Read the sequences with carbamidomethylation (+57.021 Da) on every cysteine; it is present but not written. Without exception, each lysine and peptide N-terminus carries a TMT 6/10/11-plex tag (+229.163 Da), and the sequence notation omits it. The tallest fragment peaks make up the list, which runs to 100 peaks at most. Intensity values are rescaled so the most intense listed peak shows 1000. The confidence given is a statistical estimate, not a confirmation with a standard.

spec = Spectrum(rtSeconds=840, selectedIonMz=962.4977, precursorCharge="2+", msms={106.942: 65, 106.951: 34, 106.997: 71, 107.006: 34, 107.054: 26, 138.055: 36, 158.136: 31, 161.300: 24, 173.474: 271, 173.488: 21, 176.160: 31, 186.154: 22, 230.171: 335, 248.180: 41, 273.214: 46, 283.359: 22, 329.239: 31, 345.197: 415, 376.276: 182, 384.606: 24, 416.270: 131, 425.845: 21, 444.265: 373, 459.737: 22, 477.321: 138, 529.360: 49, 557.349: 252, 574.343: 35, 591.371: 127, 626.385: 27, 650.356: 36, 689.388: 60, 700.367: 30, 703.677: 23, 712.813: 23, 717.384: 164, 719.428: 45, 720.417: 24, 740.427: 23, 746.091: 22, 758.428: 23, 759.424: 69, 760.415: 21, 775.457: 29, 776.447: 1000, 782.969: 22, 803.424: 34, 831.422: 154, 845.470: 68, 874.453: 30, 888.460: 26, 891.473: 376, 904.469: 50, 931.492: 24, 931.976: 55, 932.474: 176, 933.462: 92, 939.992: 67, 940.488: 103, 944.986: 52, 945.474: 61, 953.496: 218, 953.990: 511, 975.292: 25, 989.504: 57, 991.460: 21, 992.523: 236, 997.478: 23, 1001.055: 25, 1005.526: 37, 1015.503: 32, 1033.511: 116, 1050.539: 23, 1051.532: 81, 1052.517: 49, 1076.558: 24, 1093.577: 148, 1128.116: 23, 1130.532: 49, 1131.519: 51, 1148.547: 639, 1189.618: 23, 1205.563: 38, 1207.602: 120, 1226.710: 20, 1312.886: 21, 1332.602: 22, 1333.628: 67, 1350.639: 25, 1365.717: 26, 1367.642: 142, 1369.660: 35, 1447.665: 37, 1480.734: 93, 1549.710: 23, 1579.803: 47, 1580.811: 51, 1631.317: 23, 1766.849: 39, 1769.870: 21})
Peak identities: y1 (376.28); y2 (477.32); y3 (591.37); y4 (719.43); y5 (776.45); y6 (891.47); y7 (992.52); y8 (1093.58); y9 (1207.60); y10 (1367.64); y11 (1480.73); y12 (1579.80); b1 (345.20); b2 (444.27); b3 (557.35); b4 (717.38); b5 (831.42); b6 (932.47); b7 (1033.51); b8 (1148.55); b9 (1205.56); b10 (1333.63); b11 (1447.67); y3-17 (574.34); y5-18 (758.43); y5-17 (759.42); y6-17 (874.45); y8-17 (1076.56); y9-18 (1189.62); b7-18 (1015.50); b8-18 (1130.53); b8-17 (1131.52); a2 (416.27); a3 (529.36); a4 (689.39); a5 (803.42); a7 (1005.53); precursor-18(2+) (953.50); precursor-17(2+) (953.99); cleaved tag (230.17); y12 isotope (1580.81)
Rank 1: DVLCNTTN[+0.9840]GQNTK
Conf.: 0.99
Not ruled out: none
Precursor mass error: +1.8 ppm
Intensity explained: 75%
Cleavages seen: 12 of 12
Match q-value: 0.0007
Observed mass: 1922.981 Da
Order not fixed by the main ion series: none

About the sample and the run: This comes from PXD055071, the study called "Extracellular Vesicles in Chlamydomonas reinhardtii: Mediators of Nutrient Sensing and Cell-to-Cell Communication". Sample: Chlamydomonas reinhardtii. Sample conditions: material: extracellular vesicles from culture medium. Digestion was done with trypsin. Acquisition details: instrument Orbitrap Fusion, fragmentation HCD.